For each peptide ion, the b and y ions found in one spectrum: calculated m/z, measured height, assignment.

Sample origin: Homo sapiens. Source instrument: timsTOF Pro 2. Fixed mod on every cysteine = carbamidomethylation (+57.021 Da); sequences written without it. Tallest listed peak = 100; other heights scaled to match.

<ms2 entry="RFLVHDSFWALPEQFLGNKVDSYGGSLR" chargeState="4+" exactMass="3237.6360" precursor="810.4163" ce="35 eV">
<masses>384.711 428.227 501.761 516.329 594.801 630.320 683.360 768.415 855.447 863.939 933.971 953.469 990.513 1081.564 1236.121</masses>
<heights>29 14 44 13 62 85 79 42 54 27 71 47 100 37 27</heights>
<ann>"b(6)^2" "b(7)^2" "b(8)^2" "b(4)" "b(9)^2" "b(10)^2" "y(13)^2" "b(6)" "b(7)" "b(14)^2" "y(17)^2" "y(9)" "y(18)^2" "y(10)" "y(22)^2"</ann>
</ms2>

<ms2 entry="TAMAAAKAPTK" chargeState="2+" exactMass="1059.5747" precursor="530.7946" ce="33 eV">
<masses>304.133 345.213 416.250 446.207 517.244 544.345 615.382 645.339 686.420 716.376 757.457 888.497 914.476 959.534</masses>
<heights>45 95 32 22 11 5 31 14 100 22 37 24 13 5</heights>
<ann>"b(3)" "y(3)" "y(4)" "b(5)" "b(6)" "y(5)" "y(6)" "b(7)" "y(7)" "b(8)" "y(8)" "y(9)" "b(10)" "y(10)"</ann>
</ms2>

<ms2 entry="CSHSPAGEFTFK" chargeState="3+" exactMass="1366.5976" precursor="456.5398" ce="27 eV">
<masses>385.129 395.229 413.661 472.161 542.297 671.340 697.272 896.451</masses>
<heights>40 72 100 55 40 17 42 37</heights>
<ann>"b(3)" "y(3)" "b(8)^2" "b(4)" "y(4)" "y(5)" "b(7)" "y(8)"</ann>
</ms2>

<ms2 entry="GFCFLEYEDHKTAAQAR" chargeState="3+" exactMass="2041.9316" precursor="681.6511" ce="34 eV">
<masses>205.097 246.156 365.128 374.215 441.749 445.252 499.262 512.196 516.289 563.784 617.337 625.280 645.315 709.837 745.432 754.323 766.379 839.913 882.490 919.928 997.517 1126.560 1289.623 1298.515 1418.666 1531.750</masses>
<heights>30 15 34 18 94 55 36 32 33 39 96 19 45 100 50 28 90 64 45 64 34 24 18 21 7 18</heights>
<ann>"b(2)" "y(2)" "b(3)" "y(3)" "y(8)^2" "y(4)" "y(9)^2" "b(4)" "y(5)" "y(10)^2" "y(6)" "b(5)" "y(11)^2" "y(12)^2" "y(7)" "b(6)" "y(13)^2" "y(14)^2" "y(8)" "y(15)^2" "y(9)" "y(10)" "y(11)" "b(10)" "y(12)" "y(13)"</ann>
</ms2>

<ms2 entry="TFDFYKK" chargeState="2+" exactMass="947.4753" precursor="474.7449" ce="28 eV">
<masses>275.208 364.150 438.271 511.219 585.340 700.366 847.435</masses>
<heights>61 94 43 57 100 61 96</heights>
<ann>"y(2)" "b(3)" "y(3)" "b(4)" "y(4)" "y(5)" "y(6)"</ann>
</ms2>

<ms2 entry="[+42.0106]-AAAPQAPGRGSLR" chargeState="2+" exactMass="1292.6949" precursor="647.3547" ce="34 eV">
<masses>256.129 432.257 552.278 645.379 649.330 742.432 941.528 1038.580 1119.591</masses>
<heights>100 87 81 23 45 26 100 21 28</heights>
<ann>"b(3)" "y(4)" "b(6)" "y(6)" "b(7)" "y(7)" "y(9)" "y(10)" "b(12)"</ann>
</ms2>

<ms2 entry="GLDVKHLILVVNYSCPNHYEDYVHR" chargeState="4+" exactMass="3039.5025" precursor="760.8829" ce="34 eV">
<masses>495.311 544.845 574.310 594.379 650.362 689.337 763.446 788.833 870.365 876.530 989.614 1139.539</masses>
<heights>40 100 48 65 51 36 11 23 21 24 23 36</heights>
<ann>"b(9)^2" "b(10)^2" "y(4)" "b(11)^2" "b(6)" "y(5)" "b(7)" "y(12)^2" "y(13)^2" "b(8)" "b(9)" "y(18)^2"</ann>
</ms2>

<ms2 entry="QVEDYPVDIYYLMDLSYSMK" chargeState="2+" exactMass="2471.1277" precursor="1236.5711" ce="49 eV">
<masses>228.134 278.153 357.177 365.185 472.204 528.249 615.281 635.267 728.365 831.388 843.392 974.432 1087.516 1222.563 1250.580 1413.643 1526.727 1641.754</masses>
<heights>14 46 30 13 32 14 25 100 42 32 66 28 87 15 30 28 32 13</heights>
<ann>"b(2)" "y(2)" "b(3)" "y(3)" "b(4)" "y(4)" "y(5)" "b(5)" "y(6)" "b(7)" "y(7)" "y(8)" "y(9)" "b(10)" "y(10)" "y(11)" "y(12)" "y(13)"</ann>
</ms2>

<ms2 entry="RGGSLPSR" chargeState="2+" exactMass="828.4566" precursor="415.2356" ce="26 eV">
<masses>262.151 358.183 471.267 655.352 673.363</masses>
<heights>15 14 32 31 100</heights>
<ann>"y(2)" "b(4)" "b(5)" "b(7)" "y(7)"</ann>
</ms2>

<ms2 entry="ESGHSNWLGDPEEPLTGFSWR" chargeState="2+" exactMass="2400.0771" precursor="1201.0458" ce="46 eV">
<masses>498.194 798.317 1092.547 1318.643 1490.691</masses>
<heights>72 100 100 31 75</heights>
<ann>"b(5)" "b(7)" "y(9)" "y(11)" "y(13)"</ann>
</ms2>

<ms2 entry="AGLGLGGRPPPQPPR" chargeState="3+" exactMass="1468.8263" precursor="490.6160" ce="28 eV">
<masses>501.286 529.796 551.312 586.338 614.849 671.391 691.389</masses>
<heights>31 40 26 73 59 100 69</heights>
<ann>"y(9)^2" "y(10)^2" "b(12)^2" "y(11)^2" "y(12)^2" "y(13)^2" "y(6)"</ann>
</ms2>

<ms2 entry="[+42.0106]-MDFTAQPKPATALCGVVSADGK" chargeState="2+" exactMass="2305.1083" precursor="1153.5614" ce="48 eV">
<masses>390.198 436.154 477.230 576.299 1345.678 1570.826</masses>
<heights>56 100 28 26 56 26</heights>
<ann>"y(4)" "b(3)" "y(5)" "y(6)" "y(14)" "y(16)"</ann>
</ms2>

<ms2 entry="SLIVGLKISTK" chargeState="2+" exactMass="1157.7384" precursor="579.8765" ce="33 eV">
<masses>201.123 314.207 335.193 448.277 470.297 576.372 689.456 711.476 746.477 845.545 958.630</masses>
<heights>94 71 85 39 12 50 13 15 45 100 70</heights>
<ann>"b(2)" "b(3)" "y(3)" "y(4)" "b(5)" "y(5)" "y(6)" "b(7)" "y(7)" "y(8)" "y(9)"</ann>
</ms2>

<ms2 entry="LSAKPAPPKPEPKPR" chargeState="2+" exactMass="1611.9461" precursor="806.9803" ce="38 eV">
<masses>400.255 497.308 497.319 568.345 723.415 1045.615 1116.641 1116.652 1213.694 1213.705 1412.837</masses>
<heights>79 19 78 68 46 81 75 90 100 62 48</heights>
<ann>"b(4)" "b(5)" "y(4)" "b(6)" "y(6)" "y(9)" "b(11)" "y(10)" "b(12)" "y(11)" "y(13)"</ann>
</ms2>